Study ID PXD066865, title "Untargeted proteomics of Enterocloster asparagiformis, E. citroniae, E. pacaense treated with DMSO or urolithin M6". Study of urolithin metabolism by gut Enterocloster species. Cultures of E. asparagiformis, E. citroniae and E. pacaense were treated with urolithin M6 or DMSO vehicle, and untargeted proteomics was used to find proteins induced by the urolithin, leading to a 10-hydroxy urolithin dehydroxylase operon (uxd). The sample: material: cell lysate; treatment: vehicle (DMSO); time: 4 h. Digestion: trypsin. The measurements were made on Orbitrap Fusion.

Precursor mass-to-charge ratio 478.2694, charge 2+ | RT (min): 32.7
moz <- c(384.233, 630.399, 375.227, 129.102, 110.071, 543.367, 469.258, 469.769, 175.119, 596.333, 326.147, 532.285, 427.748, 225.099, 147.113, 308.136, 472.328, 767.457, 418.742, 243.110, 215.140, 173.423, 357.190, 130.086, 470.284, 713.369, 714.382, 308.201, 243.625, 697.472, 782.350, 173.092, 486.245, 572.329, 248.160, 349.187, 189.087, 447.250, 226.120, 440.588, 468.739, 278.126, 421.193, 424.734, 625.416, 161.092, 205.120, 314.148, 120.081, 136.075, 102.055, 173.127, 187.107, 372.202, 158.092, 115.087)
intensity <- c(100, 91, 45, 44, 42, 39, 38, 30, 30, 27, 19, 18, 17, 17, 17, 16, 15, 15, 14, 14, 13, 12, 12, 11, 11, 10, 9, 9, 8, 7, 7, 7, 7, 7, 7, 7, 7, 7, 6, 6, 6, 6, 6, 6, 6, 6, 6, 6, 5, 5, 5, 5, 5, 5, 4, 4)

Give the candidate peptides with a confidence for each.
TSHSAILAR
Assignment confidence: 0.99

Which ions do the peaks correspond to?
immonium H (110.071); y1-NH3 (158.092); a2 (161.092); y1 (175.119); b2 (189.087); SH internal (225.099); b3-H2O (308.136); b3 (326.147); y7-H2O++ (375.227); y7++ (384.233); y8-H2O++ (418.742); y8++ (427.748); y4 (472.328); y5 (543.367); y6 (630.399); y7 (767.457)